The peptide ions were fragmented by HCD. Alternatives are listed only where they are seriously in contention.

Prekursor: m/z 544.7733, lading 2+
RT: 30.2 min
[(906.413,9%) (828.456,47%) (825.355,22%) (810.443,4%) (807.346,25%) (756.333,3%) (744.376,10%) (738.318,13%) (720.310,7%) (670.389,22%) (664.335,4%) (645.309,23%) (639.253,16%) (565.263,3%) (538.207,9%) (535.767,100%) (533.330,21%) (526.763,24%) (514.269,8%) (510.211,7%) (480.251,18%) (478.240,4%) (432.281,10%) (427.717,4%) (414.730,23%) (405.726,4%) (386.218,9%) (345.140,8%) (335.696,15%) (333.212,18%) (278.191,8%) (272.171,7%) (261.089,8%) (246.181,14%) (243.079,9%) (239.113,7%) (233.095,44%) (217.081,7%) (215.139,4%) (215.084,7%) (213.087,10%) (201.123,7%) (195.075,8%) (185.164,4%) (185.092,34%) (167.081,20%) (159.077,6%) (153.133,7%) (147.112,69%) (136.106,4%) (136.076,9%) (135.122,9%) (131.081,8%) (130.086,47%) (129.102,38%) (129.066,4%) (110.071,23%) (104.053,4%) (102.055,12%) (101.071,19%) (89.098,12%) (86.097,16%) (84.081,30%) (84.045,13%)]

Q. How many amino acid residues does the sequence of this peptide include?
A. 10 residues in total.

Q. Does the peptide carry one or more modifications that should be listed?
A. No reportable modification.

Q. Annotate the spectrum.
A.
mz,ion
535.767,prec-18(2+)
147.112,y1
828.456,y8
130.086,y1-17
233.095,a2
129.102,y1-18
84.081,K-17 immonium
414.730,y8(2+)
110.071,H immonium
670.389,y6
825.355,b8-18
533.330,y5
480.251,y9(2+)
333.212,y3
639.253,b6-18
335.696,y6(2+)
246.181,y2
84.045,E-18 immonium
738.318,b7-18
102.055,a1
432.281,y4
386.218,y7(2+)
538.207,b5-18
243.079,b2-18
131.081,internal-GT-28
261.089,b2
201.123,internal-TV
239.113,internal-TH
159.077,internal-GT
405.726,y8-18(2+)
104.053,M immonium
810.443,y8-18
756.333,b7

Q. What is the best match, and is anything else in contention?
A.
* EMGTHTVSVK - 0.99

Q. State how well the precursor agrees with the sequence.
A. The error is -1.1 ppm relative to the theoretical m/z of 544.7739.

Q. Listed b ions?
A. b2 and b7.

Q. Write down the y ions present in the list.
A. y1, y2, y3, y4, y5, y6, y7, y8 and y9.

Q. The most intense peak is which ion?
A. m/z: 535.767 | Ion: prec-18(2+) | Description: the whole peptide after loss of water